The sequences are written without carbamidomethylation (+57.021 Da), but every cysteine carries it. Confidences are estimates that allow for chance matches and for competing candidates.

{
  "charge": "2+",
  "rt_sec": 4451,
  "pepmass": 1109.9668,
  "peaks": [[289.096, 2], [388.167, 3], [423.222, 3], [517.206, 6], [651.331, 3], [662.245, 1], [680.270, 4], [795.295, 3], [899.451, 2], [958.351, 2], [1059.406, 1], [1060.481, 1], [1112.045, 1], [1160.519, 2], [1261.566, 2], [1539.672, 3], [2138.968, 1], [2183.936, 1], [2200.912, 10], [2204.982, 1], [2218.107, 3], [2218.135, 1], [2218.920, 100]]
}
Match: CQVEYDYTTCTFEVFEK [almost certain]
Modifications: only the fixed ones | Elemental formula: C98H139N21O34S2 | Monoisotopic mass: 2217.9235 Da | Explained intensity: 86% | Neutral mass: 2217.919 Da | Residues the ladder does not order: C1-Q2, T9-C10, T11-F12, E13-V14, F15-K17
Assigned peaks: b2 = 289.10, b3 = 388.17, y3 = 423.22, b4 = 517.21, y5 = 651.33, b5 = 680.27, b6 = 795.30, y7 = 899.45, b7 = 958.35, b8 = 1059.41, y9 = 1160.52, y10 = 1261.57, y12 = 1539.67, precursor = 2218.92

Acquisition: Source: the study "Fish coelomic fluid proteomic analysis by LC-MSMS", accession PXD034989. Digestion enzyme: trypsin. The measurements were made on timsTOF Pro.